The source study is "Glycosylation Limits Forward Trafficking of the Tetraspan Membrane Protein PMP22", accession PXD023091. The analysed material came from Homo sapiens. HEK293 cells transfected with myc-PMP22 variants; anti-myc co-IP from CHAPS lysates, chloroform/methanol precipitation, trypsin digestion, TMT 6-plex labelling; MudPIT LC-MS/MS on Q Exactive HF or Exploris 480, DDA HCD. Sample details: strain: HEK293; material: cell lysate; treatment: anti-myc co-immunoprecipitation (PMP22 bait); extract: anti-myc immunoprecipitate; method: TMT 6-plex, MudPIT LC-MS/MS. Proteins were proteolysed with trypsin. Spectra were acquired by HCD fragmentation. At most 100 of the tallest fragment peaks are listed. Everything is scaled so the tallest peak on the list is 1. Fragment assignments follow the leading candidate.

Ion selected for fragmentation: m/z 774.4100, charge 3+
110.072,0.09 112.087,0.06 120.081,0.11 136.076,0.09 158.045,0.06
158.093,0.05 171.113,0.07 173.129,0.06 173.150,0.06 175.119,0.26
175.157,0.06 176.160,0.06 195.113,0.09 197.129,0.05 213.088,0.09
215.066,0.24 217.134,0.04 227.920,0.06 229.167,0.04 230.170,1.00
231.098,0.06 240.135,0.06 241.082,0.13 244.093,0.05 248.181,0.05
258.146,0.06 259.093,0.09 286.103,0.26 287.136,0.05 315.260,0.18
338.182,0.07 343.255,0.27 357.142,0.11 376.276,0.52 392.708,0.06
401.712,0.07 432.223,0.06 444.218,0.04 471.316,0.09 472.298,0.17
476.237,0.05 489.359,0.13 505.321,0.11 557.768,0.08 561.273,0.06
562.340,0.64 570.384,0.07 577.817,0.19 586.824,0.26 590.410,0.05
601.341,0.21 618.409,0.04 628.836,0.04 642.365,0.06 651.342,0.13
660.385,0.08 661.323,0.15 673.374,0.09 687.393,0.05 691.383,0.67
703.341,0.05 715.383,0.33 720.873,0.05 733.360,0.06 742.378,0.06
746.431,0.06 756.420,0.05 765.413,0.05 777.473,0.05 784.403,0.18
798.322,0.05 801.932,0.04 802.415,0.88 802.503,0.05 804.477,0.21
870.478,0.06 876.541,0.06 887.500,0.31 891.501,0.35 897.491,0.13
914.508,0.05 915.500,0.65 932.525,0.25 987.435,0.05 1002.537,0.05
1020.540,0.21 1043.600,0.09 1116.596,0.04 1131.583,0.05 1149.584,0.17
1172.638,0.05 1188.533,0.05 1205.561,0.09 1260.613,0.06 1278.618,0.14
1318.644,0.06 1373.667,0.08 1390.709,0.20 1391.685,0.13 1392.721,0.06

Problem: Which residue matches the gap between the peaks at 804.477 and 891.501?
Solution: Between the peaks lies a gap of 87.024, matching serine (S), for which the residue mass is 87.032.

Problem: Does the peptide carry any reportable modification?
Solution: Yes (a TMT 6/10/11-plex tag on K7 and a TMT 6/10/11-plex tag on K16).

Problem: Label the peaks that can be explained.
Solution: intact tag 230.170 | y4 691.383 | y3 562.340 | y1 376.276 | y6 891.501 | b8(2+) 586.824 | y7 1020.540 | y5 804.477 | b8-H2O(2+) 577.817 | y8 1149.584 | y9 1278.618 | b9(2+) 651.342 | y2 505.321 | b7 1043.600 | y4-H2O 673.374 | y9-H2O 1260.613 | y8-H2O 1131.583 | b8 1172.638 | y7-H2O 1002.537

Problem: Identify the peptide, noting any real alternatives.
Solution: IEENSLK[TMT6plex]EEESIEGEK[TMT6plex]
Est. probability: 0.99

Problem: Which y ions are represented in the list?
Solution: y1, y2, y3, y4, y5, y6, y7, y8 and y9.